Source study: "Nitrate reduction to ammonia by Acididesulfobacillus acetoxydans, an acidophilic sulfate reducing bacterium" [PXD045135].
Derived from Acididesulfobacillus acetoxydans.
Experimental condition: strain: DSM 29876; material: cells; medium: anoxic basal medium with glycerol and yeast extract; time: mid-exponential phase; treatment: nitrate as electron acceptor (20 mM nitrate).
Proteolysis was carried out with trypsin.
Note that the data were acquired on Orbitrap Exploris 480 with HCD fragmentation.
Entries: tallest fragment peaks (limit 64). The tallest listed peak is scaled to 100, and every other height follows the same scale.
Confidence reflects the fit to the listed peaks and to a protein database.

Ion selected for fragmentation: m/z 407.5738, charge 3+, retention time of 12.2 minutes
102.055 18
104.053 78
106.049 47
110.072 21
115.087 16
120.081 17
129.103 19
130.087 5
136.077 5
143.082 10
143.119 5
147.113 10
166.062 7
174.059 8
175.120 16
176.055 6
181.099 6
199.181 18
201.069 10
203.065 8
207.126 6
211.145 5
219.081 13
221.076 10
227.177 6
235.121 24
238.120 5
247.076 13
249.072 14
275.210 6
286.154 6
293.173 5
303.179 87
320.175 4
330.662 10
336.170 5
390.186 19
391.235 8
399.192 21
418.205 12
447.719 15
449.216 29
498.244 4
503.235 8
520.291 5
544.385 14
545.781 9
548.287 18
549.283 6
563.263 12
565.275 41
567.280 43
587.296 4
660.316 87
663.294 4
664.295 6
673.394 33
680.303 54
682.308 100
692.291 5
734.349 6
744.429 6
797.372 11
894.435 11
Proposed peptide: RYEVEGLVKK (0.90)
Elemental formula: C55H93N15O16; Monoisotopic mass: 1219.6925 Da; Precursor mass error: +5.8 ppm; Bonds covered: 7 of 9; Order taken from the database: R1-Y2, L7-V8
Annotated peaks:
imm(E): 102.06
y1-H2O: 129.10
y1-NH3: 130.09
imm(Y): 136.08
y1: 147.11
y2: 275.21
b2: 320.18
b3: 449.22
a4: 520.29
y5: 544.39
b4: 548.29
b6: 734.35
Probable second peptide in the scan: ILTPHPGEMAR [z=3] - y1 175.12, b2 227.18, y5 563.26, y6 660.32, y7 797.37, y8 894.44